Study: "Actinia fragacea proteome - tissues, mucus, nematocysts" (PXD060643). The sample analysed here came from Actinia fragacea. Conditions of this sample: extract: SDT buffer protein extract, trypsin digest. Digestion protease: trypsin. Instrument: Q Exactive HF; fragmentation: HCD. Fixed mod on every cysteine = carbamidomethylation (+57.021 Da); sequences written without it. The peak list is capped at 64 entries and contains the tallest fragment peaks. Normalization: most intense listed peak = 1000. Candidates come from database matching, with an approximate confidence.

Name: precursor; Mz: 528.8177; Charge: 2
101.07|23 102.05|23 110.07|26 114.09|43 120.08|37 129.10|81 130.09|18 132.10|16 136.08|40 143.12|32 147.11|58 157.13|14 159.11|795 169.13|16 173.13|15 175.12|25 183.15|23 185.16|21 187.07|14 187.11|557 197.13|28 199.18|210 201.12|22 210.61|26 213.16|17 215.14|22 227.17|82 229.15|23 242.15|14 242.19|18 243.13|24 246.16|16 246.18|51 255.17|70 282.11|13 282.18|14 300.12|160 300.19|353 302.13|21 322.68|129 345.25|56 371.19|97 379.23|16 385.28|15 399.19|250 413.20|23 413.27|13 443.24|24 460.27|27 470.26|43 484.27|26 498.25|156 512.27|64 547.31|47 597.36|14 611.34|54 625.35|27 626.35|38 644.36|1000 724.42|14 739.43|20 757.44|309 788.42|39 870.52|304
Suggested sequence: SVILPSDVVK
Assignment confidence: firm
Modified residues: none | Elemental formula: C48H85N11O15 | Matched intensity: 83% | Cleavages seen: 8 of 9
Ions assigned:
129.10 y1-H2O
130.09 y1-NH3
147.11 y1
159.11 a2
185.16 internal VI-CO
187.11 b2
199.18 internal IL-CO
213.16 internal VI
227.17 internal IL
229.15 y2-NH3
246.18 y2
282.11 internal PSD-H2O
282.18 b3-H2O
300.12 internal PSD
300.19 b3
302.13 internal SDV
322.68 y6^2
345.25 y3
379.23 y7^2
385.28 a4
399.19 internal PSDV
413.20 internal LPSD
413.27 b4
460.27 y4
498.25 internal PSDVV
547.31 y5
597.36 b6
626.35 y6-H2O
644.36 y6
739.43 y7-H2O
757.44 y7
870.52 y8